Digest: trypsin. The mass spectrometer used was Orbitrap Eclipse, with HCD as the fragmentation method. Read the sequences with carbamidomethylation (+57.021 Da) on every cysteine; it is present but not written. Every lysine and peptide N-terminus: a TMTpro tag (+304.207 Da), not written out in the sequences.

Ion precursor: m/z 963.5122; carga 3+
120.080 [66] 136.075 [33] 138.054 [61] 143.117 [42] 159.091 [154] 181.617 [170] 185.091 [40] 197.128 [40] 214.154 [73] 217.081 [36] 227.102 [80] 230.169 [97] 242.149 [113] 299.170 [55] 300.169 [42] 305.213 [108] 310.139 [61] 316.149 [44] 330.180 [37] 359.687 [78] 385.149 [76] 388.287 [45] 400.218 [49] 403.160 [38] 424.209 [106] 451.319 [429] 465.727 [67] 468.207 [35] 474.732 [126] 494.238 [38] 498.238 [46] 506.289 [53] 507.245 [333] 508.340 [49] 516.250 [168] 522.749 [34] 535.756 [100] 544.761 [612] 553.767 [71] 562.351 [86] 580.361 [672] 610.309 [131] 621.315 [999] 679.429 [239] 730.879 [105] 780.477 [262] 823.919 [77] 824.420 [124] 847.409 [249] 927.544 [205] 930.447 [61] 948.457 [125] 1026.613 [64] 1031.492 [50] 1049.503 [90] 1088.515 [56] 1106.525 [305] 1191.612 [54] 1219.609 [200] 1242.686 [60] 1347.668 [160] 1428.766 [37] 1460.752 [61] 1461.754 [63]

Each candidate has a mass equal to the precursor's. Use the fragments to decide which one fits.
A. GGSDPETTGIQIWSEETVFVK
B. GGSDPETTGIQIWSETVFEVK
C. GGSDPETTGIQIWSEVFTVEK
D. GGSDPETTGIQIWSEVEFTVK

C, which is GGSDPETTGIQIWSEVFTVEK. Matched b and y fragment ions: 13 for A, 14 for B, 17 for C and 14 for D.

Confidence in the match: 0.99
Annotation:
120.08: Imm-F
159.09: Imm-W
214.15: IQ-CO internal
217.08: SE internal
227.10: PE internal
242.15: IQ internal
299.17: GIQ internal
300.17: IW internal
305.21: tag ion
316.15: SEV internal
385.15: WSE-H2O internal
400.22: TGIQ internal
403.16: WSE internal
451.32: y1
506.29: b3
562.35: y2-H2O
580.36: y2
621.32: b4
679.43: y3
780.48: y4
847.41: b6
927.54: y5
930.45: b7-H2O
948.46: b7
1026.61: y6
1031.49: b8-H2O
1049.50: b8
1088.52: b9-H2O
1106.53: b9
1191.61: a10
1219.61: b10
1242.69: y8
1347.67: b11
1428.77: y9
1460.75: b12
1461.75: b12 isotope